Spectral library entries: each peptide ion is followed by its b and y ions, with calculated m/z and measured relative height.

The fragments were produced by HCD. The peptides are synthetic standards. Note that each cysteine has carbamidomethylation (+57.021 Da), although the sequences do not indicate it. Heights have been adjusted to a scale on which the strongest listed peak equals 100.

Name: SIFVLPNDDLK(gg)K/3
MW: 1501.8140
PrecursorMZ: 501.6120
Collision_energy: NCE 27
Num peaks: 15
147.113 8 y1
201.123 34 b2
348.192 15 b3
389.251 6 y2
447.260 12 b4
472.246 100 y7++
502.335 5 y3
528.788 62 y8++
617.362 8 y4
651.856 23 y10++
732.389 12 y5
846.432 11 y6
886.467 4 b8
943.484 92 y7
1056.568 16 y8

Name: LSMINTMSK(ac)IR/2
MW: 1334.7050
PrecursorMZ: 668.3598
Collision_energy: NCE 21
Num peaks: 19
175.119 18 y1
201.123 4 b2
288.203 6 y2
332.164 28 b3
445.248 27 b4
458.309 14 y3
502.781 5 y8++
545.341 29 y4
559.291 19 b5
568.302 39 y9++
611.818 12 y10++
660.339 23 b6
676.381 35 y5
777.429 37 y6
791.379 17 b7
891.472 100 y7
1004.556 35 y8
1135.596 11 y9
1161.601 10 b10

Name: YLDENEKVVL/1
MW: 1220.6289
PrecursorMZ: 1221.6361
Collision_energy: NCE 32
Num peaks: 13
231.170 2 y2
277.155 6 b2
392.182 13 b3
458.334 14 y4
521.224 12 b4
587.376 3 y5
635.267 14 b5
701.419 3 y6
764.310 38 b6
892.405 25 b7
945.489 4 y8
991.473 100 b8
1090.542 38 b9

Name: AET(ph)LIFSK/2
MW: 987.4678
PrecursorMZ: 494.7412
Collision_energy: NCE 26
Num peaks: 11
147.113 19 y1
201.087 73 b2
234.145 44 y2
381.213 92 y3
382.101 24 b3
459.223 12 y7++
494.297 100 y4
607.381 47 y5
608.269 5 b5
788.395 36 y6
917.438 5 y7

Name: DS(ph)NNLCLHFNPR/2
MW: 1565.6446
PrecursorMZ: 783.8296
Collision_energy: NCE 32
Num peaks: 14
175.119 17 y1
272.172 46 y2
386.215 36 y3
472.232 14 y7++
528.774 9 y8++
533.283 60 y4
585.795 9 y9++
642.817 5 y10++
670.342 91 y5
726.316 80 y11++
783.426 99 y6
943.457 100 y7
1056.541 29 y8
1170.584 10 y9

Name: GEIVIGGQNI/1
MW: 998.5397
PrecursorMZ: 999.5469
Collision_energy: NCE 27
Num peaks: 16
132.102 1 y1
187.071 3 b2
246.145 15 y2
300.155 66 b3
374.203 9 y3
399.224 100 b4
431.225 6 y4
488.246 30 y5
512.308 34 b5
569.329 15 b6
601.330 58 y6
626.351 9 b7
700.399 17 y7
754.409 18 b8
813.483 4 y8
868.452 12 b9